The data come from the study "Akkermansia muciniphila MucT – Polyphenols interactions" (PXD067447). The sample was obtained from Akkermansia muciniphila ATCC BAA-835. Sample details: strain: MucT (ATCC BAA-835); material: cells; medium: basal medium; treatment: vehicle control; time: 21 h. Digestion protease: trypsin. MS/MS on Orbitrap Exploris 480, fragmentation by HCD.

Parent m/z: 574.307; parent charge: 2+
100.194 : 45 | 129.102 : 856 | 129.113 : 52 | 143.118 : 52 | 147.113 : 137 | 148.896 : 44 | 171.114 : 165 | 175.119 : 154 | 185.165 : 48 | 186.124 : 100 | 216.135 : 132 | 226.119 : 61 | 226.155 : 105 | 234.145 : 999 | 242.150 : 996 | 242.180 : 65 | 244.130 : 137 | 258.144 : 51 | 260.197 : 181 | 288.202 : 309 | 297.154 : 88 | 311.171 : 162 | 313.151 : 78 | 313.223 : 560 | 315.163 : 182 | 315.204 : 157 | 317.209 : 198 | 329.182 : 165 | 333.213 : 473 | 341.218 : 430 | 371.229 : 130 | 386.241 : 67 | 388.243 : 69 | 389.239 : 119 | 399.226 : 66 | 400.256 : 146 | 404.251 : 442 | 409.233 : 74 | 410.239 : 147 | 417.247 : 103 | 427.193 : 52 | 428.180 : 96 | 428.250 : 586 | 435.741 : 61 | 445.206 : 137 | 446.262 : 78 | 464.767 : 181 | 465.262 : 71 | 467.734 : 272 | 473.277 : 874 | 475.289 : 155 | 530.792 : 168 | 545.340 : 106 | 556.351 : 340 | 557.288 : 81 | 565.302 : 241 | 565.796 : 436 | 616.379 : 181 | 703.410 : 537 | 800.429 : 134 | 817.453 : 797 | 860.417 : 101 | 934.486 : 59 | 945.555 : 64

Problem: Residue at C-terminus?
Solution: Arginine [R].

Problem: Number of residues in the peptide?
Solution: It contains 10 residues.

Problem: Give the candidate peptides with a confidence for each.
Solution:
1) SDKNSAKELR 0.99

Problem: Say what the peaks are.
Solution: 129.113 is immonium R, 175.119 is y1, 288.202 is y2, 311.171 is int(AKE-H2O), 313.151 is b3-H2O, 329.182 is int(AKE), 371.229 is int(KEL), 409.233 is y7^2+, 417.247 is y3, 427.193 is b4-H2O, 428.180 is b4-NH3, 445.206 is b4, 464.767 is y8-NH3^2+, 473.277 is y8^2+, 530.792 is y9^2+, 545.340 is y4, 565.302 is parent-H2O^2+, 565.796 is parent-NH3^2+, 616.379 is y5, 703.410 is y6, 800.429 is y7-NH3, 817.453 is y7, 860.417 is b8, 945.555 is y8

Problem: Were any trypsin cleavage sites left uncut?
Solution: 2 left uncut: after K3 and K7.